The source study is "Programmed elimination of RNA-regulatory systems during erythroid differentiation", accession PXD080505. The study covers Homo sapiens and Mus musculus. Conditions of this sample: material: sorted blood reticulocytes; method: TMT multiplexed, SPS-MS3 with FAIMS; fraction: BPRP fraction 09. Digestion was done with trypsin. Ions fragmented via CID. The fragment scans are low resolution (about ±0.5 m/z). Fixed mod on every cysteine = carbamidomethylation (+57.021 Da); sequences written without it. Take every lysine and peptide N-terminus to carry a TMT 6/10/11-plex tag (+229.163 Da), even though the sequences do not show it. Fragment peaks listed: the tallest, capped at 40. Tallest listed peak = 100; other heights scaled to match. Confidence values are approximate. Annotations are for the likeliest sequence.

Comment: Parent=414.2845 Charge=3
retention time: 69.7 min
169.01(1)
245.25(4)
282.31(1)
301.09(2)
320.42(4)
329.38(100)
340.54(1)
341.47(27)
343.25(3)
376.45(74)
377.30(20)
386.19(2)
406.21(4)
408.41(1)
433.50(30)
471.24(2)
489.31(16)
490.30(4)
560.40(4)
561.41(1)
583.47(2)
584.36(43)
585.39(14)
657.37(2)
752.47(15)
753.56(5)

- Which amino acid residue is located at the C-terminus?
  Lysine (K)

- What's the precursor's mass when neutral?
  Subtract 1.00728 from the m/z and multiply the result by 3: 1239.832 Da.

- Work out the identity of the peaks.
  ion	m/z
y2	489.31
y2²⁺	245.25
y3	560.40
y4²⁺	329.38
b4	584.36
b5²⁺	341.47
b6	752.47
b7²⁺	433.50
y1 or b6²⁺	376.45
y2+i	490.30
y3+i	561.41
b4+i	585.39
b6+i	753.56

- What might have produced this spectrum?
  1. ALLGPALK (98%)